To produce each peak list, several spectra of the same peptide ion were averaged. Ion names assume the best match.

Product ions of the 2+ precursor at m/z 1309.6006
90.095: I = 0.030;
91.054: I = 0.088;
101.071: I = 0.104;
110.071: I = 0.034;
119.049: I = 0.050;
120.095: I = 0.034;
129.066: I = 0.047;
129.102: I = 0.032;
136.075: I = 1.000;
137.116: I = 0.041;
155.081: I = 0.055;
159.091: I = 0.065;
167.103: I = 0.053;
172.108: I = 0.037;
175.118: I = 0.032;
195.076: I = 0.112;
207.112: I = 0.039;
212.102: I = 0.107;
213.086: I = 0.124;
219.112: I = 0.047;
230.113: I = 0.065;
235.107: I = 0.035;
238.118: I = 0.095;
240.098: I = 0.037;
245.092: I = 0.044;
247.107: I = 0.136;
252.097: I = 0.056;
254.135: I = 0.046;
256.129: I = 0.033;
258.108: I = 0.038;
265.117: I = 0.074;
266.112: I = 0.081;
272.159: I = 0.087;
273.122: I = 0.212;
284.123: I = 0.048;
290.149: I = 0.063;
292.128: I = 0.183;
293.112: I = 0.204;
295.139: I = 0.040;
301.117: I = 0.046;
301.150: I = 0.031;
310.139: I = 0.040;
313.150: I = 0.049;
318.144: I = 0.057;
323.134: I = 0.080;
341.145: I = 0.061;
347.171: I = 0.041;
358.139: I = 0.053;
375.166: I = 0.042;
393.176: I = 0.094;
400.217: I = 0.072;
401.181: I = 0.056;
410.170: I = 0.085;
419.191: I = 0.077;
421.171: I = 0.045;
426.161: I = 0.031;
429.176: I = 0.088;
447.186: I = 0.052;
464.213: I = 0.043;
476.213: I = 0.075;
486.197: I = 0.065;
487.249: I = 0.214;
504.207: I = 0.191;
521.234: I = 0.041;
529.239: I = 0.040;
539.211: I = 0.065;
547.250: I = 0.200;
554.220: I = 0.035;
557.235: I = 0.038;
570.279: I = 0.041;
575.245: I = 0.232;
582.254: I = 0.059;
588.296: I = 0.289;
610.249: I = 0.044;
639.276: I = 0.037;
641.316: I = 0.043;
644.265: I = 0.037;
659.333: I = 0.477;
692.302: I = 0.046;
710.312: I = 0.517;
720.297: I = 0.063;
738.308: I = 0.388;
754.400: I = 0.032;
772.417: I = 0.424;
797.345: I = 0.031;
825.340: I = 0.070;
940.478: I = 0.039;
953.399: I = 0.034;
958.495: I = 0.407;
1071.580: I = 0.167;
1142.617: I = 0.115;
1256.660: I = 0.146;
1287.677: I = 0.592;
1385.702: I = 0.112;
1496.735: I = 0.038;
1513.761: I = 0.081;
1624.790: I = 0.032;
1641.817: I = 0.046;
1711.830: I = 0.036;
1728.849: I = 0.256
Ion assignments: [(101.071, "a2+"), (129.066, "b2+"), (136.075, "immonium Y"), (159.091, "immonium W"), (292.128, "b3+"), (301.150, "y2-H2O+"), (393.176, "a4+"), (421.171, "b4+"), (825.340, "b7-H2O+")]
Putative IDs:
1. GAYEM[Carbamidomethyl]AYSQQENALWLATSQSR[Carbamidomethyl] (prob. 50%)
2. GAYEM[Carbamidomethyl]AYSQQENALWIATSQSR[Carbamidomethyl] (prob. 10%)

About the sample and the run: In terms of species, the sample is from Escherichia coli. Fragmentation technique: HCD.